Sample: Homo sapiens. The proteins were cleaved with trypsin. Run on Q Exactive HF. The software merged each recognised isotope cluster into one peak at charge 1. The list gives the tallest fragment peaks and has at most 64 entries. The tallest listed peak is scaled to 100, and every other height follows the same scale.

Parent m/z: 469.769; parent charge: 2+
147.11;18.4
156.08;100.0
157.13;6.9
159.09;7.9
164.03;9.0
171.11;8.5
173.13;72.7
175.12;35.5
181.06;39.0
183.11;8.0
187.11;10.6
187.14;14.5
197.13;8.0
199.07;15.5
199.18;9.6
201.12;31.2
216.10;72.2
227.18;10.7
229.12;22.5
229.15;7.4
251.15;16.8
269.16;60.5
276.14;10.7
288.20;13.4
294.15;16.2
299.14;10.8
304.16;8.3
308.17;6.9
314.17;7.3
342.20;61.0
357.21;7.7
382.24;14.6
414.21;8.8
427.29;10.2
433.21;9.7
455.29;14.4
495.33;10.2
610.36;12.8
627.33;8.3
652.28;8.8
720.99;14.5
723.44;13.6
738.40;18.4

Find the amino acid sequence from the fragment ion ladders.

The precursor at m/z 469.769, charge 2+, has a neutral mass of 937.523 Da.

The y ions, taken from the C-terminus, build up from water plus a proton (19.018):
y1 156.08: +137.06 = H
y2 269.16: +113.08 = L/I
y3 382.24: +113.08 = L/I
y4 495.33: +113.09 = L/I
y5 610.36: +115.03 = D
y6 723.44: +113.08 = L/I
Final y -> MH+: 215.09 = a gap that could be N + T, or Q + S

These singly charged ions give only part of the sequence: (215.09 Da)LDLLLH. Read L as L or I.

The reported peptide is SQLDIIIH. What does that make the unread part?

215.09: SQ, 215.091 by calculation
Calculated mass 937.523 Da; observed 937.523 Da.

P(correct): 99%
Matched peaks: 156.08 = y1, 199.07 = b2-NH3, 216.10 = b2, 251.15 = y2-H2O, 269.16 = y2, 342.20 = internal-LDI, 382.24 = y3, 455.29 = internal-LDII, 495.33 = y4, 610.36 = y5, 723.44 = y6